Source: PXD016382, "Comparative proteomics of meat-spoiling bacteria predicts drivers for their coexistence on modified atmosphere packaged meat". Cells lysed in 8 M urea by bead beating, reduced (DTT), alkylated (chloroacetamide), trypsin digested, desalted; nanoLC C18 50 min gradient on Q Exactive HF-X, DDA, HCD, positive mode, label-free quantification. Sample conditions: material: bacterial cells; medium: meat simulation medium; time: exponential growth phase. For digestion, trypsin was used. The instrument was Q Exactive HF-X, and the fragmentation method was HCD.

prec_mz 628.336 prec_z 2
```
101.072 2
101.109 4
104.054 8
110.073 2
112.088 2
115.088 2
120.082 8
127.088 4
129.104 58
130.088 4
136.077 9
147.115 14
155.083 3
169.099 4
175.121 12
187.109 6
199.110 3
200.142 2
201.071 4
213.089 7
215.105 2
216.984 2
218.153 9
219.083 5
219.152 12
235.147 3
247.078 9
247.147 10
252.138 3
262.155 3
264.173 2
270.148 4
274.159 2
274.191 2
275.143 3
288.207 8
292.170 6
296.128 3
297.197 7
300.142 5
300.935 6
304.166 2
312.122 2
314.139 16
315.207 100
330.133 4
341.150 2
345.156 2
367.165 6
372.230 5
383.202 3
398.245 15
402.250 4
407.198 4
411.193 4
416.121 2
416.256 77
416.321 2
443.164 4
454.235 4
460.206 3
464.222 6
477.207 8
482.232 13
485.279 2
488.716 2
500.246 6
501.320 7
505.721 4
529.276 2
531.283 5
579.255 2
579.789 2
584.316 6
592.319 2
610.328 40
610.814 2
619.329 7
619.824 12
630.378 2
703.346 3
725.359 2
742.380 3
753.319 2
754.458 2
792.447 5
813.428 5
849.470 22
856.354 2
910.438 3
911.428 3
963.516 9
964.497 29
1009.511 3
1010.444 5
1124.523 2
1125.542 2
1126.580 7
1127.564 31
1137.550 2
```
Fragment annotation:
175.121	y1 +R
274.191	y2 +V
402.250	y3 +Q
501.320	y4 +V
792.447	y6 +YQ
849.470	y7 +G
964.497	y8 +N[+0.9840]
1127.564	y9 +Y
292.170	b2 +KY
407.198	b3 +N[+0.9840]
464.222	b4 +G
274.159	b2-H2O
275.143	b2-NH3
101.109	a1
264.173	a2
619.329	p-H2O(2+)
619.824	p-NH3(2+)
101.072	imm. Q
112.088	imm. R-NH3
136.077	imm. Y
Suggested sequence: KYN[+0.9840]GYQVQVR 99%
Modifications: deamidation on N3 | Calculated mass: 1254.6357 Da | Share of listed intensity explained: 21% | Bond coverage: 8 of 9 | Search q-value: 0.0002 | Organism: Leuconostoc gelidum | Order not shown by the fragments: Y5-Q6